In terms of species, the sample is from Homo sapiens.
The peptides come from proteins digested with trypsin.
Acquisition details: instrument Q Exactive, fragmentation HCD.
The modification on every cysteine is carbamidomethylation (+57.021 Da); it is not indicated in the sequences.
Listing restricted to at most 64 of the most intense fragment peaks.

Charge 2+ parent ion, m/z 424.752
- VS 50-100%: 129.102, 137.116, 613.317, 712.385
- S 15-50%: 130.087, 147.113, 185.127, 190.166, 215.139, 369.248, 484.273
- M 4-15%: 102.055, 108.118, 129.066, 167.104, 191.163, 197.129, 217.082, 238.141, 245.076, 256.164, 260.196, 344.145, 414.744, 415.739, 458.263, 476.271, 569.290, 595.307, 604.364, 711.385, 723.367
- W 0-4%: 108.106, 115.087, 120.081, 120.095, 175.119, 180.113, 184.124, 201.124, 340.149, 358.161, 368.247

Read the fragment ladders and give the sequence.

For precursor m/z 424.752 and charge 2+: neutral mass 847.489 Da.

y ions: C-terminus first, starting mass water plus a proton (19.018):
y1 185.127: +166.109 = R(+10.01)
y2 256.164: +71.037 = A
y3 369.248: +113.084 = L/I
y4 484.273: +115.025 = D
y5 613.317: +129.044 = E
y6 712.385: +99.068 = V
Intact peptide (MH+) less the final y ion: 136.11 = K(+8.01)

We match the spectrum to K[+8.0142]VEDLAR[+10.0083], calculated mass 847.488 Da. Telling L from I takes more than these masses.

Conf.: near certain, 99%
Labelled peaks: Imm-E (102.055), y1+ (185.127), y2+ (256.164), EDL-H2O internal (340.149), VED internal (344.145), EDL internal (358.161), y3+ (369.248), y4+ (484.273), y5-H2O+ (595.307), y5+ (613.317), y6+ (712.385)